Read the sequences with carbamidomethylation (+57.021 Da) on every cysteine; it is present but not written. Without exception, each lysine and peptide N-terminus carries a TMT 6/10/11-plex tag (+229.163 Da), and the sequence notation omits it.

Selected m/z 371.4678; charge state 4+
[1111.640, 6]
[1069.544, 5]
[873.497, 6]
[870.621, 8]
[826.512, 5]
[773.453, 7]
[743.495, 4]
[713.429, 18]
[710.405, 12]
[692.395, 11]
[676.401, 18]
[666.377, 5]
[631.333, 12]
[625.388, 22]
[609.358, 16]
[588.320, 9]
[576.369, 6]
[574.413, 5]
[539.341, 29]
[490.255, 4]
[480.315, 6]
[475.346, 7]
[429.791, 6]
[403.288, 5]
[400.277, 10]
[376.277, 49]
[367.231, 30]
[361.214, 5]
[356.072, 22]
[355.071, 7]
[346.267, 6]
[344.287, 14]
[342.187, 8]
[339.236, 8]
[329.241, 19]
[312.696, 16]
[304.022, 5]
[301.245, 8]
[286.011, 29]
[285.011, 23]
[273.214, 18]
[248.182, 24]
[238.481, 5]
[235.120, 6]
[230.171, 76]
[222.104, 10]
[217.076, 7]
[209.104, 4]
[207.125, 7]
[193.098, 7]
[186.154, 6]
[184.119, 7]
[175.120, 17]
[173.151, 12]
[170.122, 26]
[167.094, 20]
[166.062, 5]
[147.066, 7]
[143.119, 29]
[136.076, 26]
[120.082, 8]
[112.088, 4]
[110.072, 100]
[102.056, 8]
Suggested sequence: HLETPHYK (near certain, 99%)
Mods: only the fixed ones
Formula: C63[13C]8H109N15[15N]2O17
Calculated mass: 1481.8396 Da
Explained intensity: 43%
From protein: Ribonuclease E (cafA2, Q0K8K8)
Organism: Cupriavidus necator
Ion assignments: imm. E at 102.06 | imm. H at 110.07 | imm. Y at 136.08 | b1++ at 184.12 | intact tag at 230.17 | a1 at 339.24 | b1 at 367.23 | y1 at 376.28 | b2 at 480.32 | y2 at 539.34 | b3 at 609.36 | y3 at 676.40 | b4-H2O at 692.40 | b4 at 710.41 | y4 at 773.45

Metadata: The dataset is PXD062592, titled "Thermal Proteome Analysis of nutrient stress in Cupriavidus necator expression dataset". The sample is from Cupriavidus necator H16. Proteolysis: trypsin. Measurements were performed with Q Exactive as the instrument. Processing: isotope clusters collapsed and converted to charge 1; other peaks left as measured.